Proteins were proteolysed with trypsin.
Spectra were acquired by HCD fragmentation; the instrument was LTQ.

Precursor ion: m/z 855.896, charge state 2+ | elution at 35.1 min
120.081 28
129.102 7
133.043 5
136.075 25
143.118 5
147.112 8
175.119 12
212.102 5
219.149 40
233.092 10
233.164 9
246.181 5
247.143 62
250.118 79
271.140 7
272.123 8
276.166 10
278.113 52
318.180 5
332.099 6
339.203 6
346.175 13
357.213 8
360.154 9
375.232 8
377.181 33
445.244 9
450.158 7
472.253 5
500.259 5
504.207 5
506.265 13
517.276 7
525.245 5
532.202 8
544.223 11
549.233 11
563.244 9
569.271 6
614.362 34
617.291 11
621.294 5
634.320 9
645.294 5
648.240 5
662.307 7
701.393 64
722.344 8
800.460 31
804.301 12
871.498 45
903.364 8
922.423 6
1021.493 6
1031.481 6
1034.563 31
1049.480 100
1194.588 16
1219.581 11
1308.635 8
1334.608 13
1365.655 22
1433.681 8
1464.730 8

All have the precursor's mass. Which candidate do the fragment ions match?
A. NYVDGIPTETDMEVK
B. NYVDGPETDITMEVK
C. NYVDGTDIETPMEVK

NYVDGIPTETDMEVK, candidate A. The b and y ions that match come to 14 for A, 9 for B and 9 for C.

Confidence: confident, 99%
What each peak is:
1049.48 y9
250.12 a2
278.11 b2
377.18 b3
136.08 imm(Y)
1334.61 y12
506.27 y4
544.22 int. PTETD
1219.58 y11
549.23 b5
360.15 b3-NH3
634.32 a6
1433.68 y13
272.12 int. VDG
357.21 y3-H2O
147.11 y1
532.20 b5-NH3
722.34 y6
129.10 y1-H2O
662.31 b6
1031.48 y9-H2O
246.18 y2
645.29 b6-NH3
621.29 y5
525.25 y9++
Probably mixed in: VFVGNC[+57.0215]YAVSPAAVTR, 2+, precursor 855.94. Ions: y1 175.12, b2 247.14, y2 276.17, y3 375.23, b5 517.28, y6 614.36, y7 701.39, y8 800.46, y9 871.50, y10 1034.56, y11 1194.59, y12 1308.64, y13 1365.66, y14 1464.73